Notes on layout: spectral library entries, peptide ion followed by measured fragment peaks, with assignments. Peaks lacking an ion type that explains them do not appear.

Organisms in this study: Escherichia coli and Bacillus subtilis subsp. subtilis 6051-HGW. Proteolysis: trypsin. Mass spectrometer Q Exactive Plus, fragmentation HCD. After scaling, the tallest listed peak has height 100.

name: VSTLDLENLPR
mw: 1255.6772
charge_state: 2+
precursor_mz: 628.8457
mz_array: [1157.624, 1070.581, 969.537, 856.452, 741.424, 526.790, 499.299, 417.196, 385.256, 330.165, 312.154, 272.171, 270.145, 255.145, 215.139, 197.129, 187.144, 187.108, 175.118, 169.097, 159.113]
intensity_array: [11, 23, 33, 100, 45, 12, 27, 7, 11, 13, 12, 43, 42, 7, 16, 8, 34, 15, 13, 7, 20]
ion: ["y10", "y9", "y8", "y7", "y6", "y9-H2O 2+", "y4", "int(STLD)", "y3", "int(TLD)", "int(TLD-H2O)", "y2", "b3-H2O", "y2-NH3", "int(TL)", "int(TL-H2O)", "int(TL-CO)", "b2", "y1", "b2-H2O", "a2"]
Certainty: 99%

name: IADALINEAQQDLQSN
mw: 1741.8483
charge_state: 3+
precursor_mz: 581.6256
mz_array: [840.451, 597.362, 484.277, 456.284, 413.240, 371.192, 357.177, 343.198, 341.218, 300.156, 258.109, 220.092, 203.066, 185.128, 157.134, 133.061]
intensity_array: [20, 18, 81, 24, 21, 71, 25, 22, 22, 51, 22, 73, 69, 46, 49, 100]
ion: ["b8", "b6", "b5", "a5", "int(DALI)", "b4", "int(INE)", "a4", "int(LIN)", "b3", "int(ADA)", "y2", "y2-NH3", "b2", "a2", "y1"]
Certainty: 99%

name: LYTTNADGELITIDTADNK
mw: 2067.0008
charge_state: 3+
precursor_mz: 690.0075
mz_array: [1103.595, 1078.507, 1061.479, 1060.492, 990.509, 965.422, 948.392, 947.406, 877.425, 859.412, 779.356, 776.377, 663.294, 645.286, 548.267, 447.221, 403.146, 388.182, 378.202, 376.184, 330.166, 302.098, 277.155, 261.156, 249.160, 244.129, 215.139, 197.128, 187.144, 187.071]
intensity_array: [6, 15, 8, 15, 26, 26, 11, 15, 100, 8, 7, 43, 77, 8, 31, 12, 8, 6, 4, 14, 7, 4, 17, 33, 38, 7, 17, 7, 38, 6]
ion: ["y10", "b10", "b10-NH3", "b10-H2O", "y9", "b9", "b9-NH3", "b9-H2O", "y8", "y8-H2O", "b7", "y7", "y6", "y6-H2O", "y5", "y4", "int(DTAD)", "int(TTNA)", "b3", "y3", "int(TID)", "int(DGE)", "b2", "y2", "a2", "y2-NH3", "int(IT)", "int(IT-H2O)", "int(IT-CO)", "int(AD)"]
Certainty: 99%

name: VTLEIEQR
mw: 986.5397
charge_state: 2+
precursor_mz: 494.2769
mz_array: [888.481, 787.430, 674.347, 656.336, 545.304, 432.221, 303.177, 296.196, 243.134, 215.139, 201.123, 197.128, 187.144, 183.112, 175.119, 173.128, 101.071, 86.097, 84.045, 74.061, 72.081]
intensity_array: [7, 46, 51, 9, 55, 25, 25, 17, 18, 28, 45, 3, 28, 15, 14, 59, 4, 63, 4, 6, 100]
ion: ["y7", "y6", "y5", "y5-H2O", "y4", "y3", "y2", "b3-H2O", "int(LE)", "int(TL)", "b2", "int(TL-H2O)", "int(TL-CO)", "b2-H2O", "y1", "a2", "immonium Q", "immonium L/I", "immonium E-H2O", "immonium T", "immonium V"]
Certainty: 99%

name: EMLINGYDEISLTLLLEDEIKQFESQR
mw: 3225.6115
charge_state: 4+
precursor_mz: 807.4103
mz_array: [1408.677, 1279.634, 1203.632, 1164.596, 1081.584, 1065.450, 1025.057, 981.530, 924.983, 922.469, 874.464, 817.925, 794.377, 761.385, 704.842, 666.325, 640.315, 519.253, 487.260, 390.211, 374.175, 261.090, 245.076, 233.095, 227.175]
intensity_array: [12, 18, 11, 13, 16, 38, 87, 37, 97, 49, 56, 100, 44, 94, 38, 18, 48, 18, 15, 13, 15, 20, 12, 14, 13]
ion: ["y11", "y10", "y20 2+", "y9", "y18 2+", "b9", "y17 2+", "y16 2+", "y15 2+", "y7", "y14 2+", "y13 2+", "y6", "y12 2+", "y11 2+", "y5", "y10 2+", "y4", "b4", "y3", "b3", "b2", "int(DE)", "a2", "int(LI)"]
Certainty: 99%